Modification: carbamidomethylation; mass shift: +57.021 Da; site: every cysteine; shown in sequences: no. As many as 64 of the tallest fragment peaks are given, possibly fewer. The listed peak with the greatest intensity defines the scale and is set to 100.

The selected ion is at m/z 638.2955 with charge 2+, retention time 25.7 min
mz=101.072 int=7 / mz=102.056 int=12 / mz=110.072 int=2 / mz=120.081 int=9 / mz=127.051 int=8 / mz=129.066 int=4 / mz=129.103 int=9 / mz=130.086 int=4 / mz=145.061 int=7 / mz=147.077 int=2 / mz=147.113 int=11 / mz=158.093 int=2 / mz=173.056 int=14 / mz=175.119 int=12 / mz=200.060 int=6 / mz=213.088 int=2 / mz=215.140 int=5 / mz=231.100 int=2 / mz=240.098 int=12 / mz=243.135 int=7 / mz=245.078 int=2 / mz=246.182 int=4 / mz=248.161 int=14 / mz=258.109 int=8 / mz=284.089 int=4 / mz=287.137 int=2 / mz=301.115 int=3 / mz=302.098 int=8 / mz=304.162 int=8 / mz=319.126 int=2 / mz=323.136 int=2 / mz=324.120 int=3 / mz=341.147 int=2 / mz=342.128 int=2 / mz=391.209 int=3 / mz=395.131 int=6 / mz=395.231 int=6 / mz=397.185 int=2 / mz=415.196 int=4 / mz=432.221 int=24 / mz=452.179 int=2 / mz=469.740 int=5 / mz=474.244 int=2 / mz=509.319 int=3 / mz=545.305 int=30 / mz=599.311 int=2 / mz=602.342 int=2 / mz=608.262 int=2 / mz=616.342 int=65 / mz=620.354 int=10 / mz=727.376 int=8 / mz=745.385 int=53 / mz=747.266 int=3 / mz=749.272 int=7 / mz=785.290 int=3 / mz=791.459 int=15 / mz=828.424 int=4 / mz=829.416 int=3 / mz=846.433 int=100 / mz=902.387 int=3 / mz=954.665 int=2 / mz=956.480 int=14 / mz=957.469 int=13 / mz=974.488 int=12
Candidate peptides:
* GDEQTEALQER, 99%
Modified residues: none
Chemical formula: C50H82N16O23
Theoretical neutral mass: 1274.5739 Da
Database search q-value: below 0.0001
Precursor neutral mass: 1274.576 Da
Order not shown by the fragments: G1-D2
Peak annotations:
Q immonium: 101.072
E immonium: 102.056
a2: 145.061
y1-NH3: 158.093
b2: 173.056
y1: 175.119
internal TE-H2O: 213.088
internal TE: 231.100
internal EQ-H2O: 240.098
internal DE: 245.078
internal EQ: 258.109
b3-H2O: 284.089
y2-NH3: 287.137
b3: 302.098
y2: 304.162
y3-NH3: 415.196
y3: 432.221
y4: 545.305
y5-NH3: 599.311
y5: 616.342
y6-H2O: 727.376
y6: 745.385
y7-H2O: 828.424
y7: 846.433
y8-H2O: 956.480
y8-NH3: 957.469
y8: 974.488

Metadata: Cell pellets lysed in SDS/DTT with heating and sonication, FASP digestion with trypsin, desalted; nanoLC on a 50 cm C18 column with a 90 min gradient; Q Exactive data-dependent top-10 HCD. Sample details: organism: Treponema phagedenis; material: cell pellet. Protease: trypsin. Spectra were acquired on Q Exactive.